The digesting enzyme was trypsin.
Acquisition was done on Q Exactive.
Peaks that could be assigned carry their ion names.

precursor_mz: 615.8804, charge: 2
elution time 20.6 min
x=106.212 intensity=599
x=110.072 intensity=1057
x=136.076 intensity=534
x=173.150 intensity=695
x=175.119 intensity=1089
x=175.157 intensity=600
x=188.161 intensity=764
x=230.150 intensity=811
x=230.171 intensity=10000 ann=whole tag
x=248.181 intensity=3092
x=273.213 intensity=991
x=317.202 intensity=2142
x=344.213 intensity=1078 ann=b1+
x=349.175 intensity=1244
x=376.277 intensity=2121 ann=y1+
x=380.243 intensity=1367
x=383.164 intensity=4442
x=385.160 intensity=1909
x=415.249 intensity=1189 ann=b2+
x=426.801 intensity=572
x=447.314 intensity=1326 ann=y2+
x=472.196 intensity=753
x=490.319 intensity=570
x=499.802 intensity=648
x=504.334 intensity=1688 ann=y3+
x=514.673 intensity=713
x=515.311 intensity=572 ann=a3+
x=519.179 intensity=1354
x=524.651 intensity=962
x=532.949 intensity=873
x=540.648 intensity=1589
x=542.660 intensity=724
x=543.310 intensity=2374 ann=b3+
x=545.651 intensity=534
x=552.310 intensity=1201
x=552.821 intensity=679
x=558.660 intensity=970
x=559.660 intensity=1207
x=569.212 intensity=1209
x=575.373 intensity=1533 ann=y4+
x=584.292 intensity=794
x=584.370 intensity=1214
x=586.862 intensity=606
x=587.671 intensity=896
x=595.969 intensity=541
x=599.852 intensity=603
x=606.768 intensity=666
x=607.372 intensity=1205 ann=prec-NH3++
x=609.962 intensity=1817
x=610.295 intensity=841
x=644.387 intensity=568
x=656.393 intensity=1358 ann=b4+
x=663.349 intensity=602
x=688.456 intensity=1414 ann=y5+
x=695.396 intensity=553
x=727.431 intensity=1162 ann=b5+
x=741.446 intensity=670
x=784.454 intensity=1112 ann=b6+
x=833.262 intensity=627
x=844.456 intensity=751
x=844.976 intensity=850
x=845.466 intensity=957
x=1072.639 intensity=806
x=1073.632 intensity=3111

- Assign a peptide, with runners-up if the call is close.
  [TMT6plex]-NAQLAGAK[TMT6plex] [secure]

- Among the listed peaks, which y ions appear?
  y1, y2, y3, y4 and y5.